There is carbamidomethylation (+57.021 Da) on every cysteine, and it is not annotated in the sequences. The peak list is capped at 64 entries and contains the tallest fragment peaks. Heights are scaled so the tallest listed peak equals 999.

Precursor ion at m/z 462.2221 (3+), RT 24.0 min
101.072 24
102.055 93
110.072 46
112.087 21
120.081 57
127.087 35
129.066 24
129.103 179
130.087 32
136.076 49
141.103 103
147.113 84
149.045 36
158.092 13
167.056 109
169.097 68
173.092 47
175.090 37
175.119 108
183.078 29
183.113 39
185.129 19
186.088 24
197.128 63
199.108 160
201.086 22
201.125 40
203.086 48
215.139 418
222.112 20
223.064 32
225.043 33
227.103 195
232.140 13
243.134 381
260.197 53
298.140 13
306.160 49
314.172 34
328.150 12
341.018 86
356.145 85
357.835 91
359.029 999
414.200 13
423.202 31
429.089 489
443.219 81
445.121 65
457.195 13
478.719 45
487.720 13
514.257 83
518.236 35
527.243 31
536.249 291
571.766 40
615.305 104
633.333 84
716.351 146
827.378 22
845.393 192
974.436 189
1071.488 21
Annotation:
m/z 175.119: y1 +R
m/z 306.160: y2 +M
m/z 443.219: y3 +H
m/z 222.112: y3(2+)
m/z 514.257: y4 +A
m/z 615.305: y5 +T
m/z 716.351: y6 +T
m/z 845.393: y7 +E
m/z 423.202: y7(2+)
m/z 974.436: y8 +E
m/z 487.720: y8(2+)
m/z 1071.488: y9 +P
m/z 536.249: y9(2+)
m/z 357.835: y9(3+)
m/z 571.766: y10(2+) +A
m/z 243.134: b2 +LE
m/z 314.172: b3 +A
m/z 158.092: y1-17
m/z 827.378: y7-18
m/z 414.200: y7-18(2+)
m/z 478.719: y8-18(2+)
m/z 527.243: y9-18(2+)
m/z 215.139: a2
m/z 298.140: int. EAP
m/z 356.145: int. PEE
m/z 457.195: int. PEET
m/z 102.055: E immonium
m/z 110.072: H immonium
m/z 112.087: R-17 immonium
First choice: LEAPEETTAHMR, probability 0.99
Mods: none
Mass error: -0.6 ppm
Matched intensity: 44%
Cleavages seen: 10 of 11
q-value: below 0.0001
From protein: DUF2218 domain-containing protein (Pden_3650, A1B873)
Residues: 64-75
Residues the ladder does not order: L1-E2

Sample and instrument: The sample was prepared from Paracoccus denitrificans PD1222. Conditions of this sample: strain: PD1222; material: cells; time: mid-exponential phase; extract: SDS lysate, tryptic peptides (SP3). Digestion was done with trypsin. For these measurements the instrument was Q Exactive.